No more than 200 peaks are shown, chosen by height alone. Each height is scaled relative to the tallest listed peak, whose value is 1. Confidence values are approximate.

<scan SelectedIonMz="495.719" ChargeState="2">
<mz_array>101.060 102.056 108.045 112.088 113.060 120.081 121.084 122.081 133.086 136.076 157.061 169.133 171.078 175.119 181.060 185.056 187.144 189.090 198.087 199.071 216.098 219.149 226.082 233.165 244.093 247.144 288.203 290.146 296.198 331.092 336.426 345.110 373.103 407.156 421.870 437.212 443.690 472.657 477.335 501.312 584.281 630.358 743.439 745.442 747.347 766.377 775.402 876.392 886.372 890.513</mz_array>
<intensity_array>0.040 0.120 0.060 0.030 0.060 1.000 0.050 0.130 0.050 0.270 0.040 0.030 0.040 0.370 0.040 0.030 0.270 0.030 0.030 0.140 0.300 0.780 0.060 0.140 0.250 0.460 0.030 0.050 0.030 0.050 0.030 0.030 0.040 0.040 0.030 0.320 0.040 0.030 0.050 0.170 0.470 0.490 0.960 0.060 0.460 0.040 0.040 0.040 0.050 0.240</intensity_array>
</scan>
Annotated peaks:
m/z 175.119: y1 +R
m/z 290.146: y2 +D
m/z 437.212: y3 +F
m/z 584.281: y4 +F
m/z 747.347: y5 +Y
m/z 876.392: y6 +E
m/z 244.093: b2 +NE
m/z 407.156: b3 +Y
m/z 226.082: b2-H2O
m/z 216.098: a2
m/z 102.056: immonium E
m/z 112.088: immonium R-NH3
m/z 120.081: immonium F
m/z 136.076: immonium Y
m/z 121.084: immonium F isotope
Sequence: NEYFFDR
Certainty: 0.99
Modified residues: none
Explained intensity: 44%
Cleavages seen: 6 of 6
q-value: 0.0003

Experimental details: The sample was obtained from Mus musculus. Conditions of this sample: material: brain. Digestion of the proteins employed trypsin. Acquisition instrument: Q Exactive.